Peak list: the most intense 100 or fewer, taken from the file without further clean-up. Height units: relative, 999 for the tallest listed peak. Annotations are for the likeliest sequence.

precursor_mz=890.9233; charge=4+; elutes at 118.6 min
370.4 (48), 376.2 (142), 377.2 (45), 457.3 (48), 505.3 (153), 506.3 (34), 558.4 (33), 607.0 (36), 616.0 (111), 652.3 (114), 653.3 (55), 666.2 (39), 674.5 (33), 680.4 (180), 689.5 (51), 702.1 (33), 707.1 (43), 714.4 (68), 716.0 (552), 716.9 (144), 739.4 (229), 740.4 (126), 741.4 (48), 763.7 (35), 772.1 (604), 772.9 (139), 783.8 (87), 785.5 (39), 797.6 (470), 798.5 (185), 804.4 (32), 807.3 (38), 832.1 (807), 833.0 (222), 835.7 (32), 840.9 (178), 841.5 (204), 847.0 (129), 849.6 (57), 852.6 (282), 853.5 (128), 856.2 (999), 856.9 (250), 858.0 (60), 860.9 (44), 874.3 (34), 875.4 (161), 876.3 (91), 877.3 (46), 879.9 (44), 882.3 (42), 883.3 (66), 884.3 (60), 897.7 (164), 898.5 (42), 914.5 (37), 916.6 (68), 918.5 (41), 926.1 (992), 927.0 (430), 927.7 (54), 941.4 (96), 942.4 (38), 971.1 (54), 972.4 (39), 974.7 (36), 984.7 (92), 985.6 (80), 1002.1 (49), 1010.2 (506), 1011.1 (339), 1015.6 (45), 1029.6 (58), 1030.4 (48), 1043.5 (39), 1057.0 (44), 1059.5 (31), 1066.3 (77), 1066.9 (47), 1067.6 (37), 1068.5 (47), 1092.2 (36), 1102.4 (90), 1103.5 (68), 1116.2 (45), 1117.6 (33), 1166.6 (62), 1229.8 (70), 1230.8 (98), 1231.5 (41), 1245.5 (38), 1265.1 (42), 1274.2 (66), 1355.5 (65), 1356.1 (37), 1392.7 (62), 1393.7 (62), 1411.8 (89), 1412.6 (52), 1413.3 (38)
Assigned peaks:
| m/z | ion |
|---|---|
| 376.2 | y1+ +K(tmt) |
| 505.3 | y2+ +E |
| 652.3 | y3+ +M(ox) |
| 739.4 | y4+ +S |
| 852.6 | y5+ +L |
| 1015.6 | y6+ +Y |
| 772.1 | y11++ |
| 856.2 | y13++ +PA |
| 941.4 | y15++ +IG |
| 984.7 | y16++ +S |
| 1066.3 | y17++ +Y |
| 716.0 | b11++ |
| 797.6 | b12++ +Y |
| 840.9 | b13++ +S |
| 897.7 | b14++ +I |
| 926.1 | b15++ +G |
| 1010.2 | b17++ +PA |
| 1411.8 | b24++ |
| 875.4 | y14-H2O++ |
| 616.0 | b9++ or y8++ |
| 1102.4 | y7+ or b19++ |
| 377.2 | y1+ 13C |
| 506.3 | y2+ 13C |
| 653.3 | y3+ 13C |
| 740.4 | y4+ 13C |
| 853.5 | y5+ 13C |
Candidates, best first: {"(tmt)-NSMHVDMADEAYSIGPAPSQQSYLSM(ox)EK(tmt)": "firm, 99%"}
Chemical formula: C146[13C]8H240N36[15N]2O52S3; Monoisotopic mass: 3559.6675 Da; Backbone bonds with an ion: 12 of 27; Protein match: Methylcrotonoyl-CoA carboxylase subunit alpha, mitochondrial (MCCC1, Q96RQ3); Residues: 85-112; Species: Homo sapiens; Neutral mass: 3559.664 Da; Order not shown by the fragments: N1-A11, P16-A17, P18-S22

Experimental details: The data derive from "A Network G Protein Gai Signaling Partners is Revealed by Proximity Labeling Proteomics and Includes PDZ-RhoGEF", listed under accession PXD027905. Source species: Homo sapiens. Digestion was done with trypsin. Fragmentation was carried out by CID, with Orbitrap Fusion as the instrument. The fragment scans are low resolution (about ±0.5 m/z).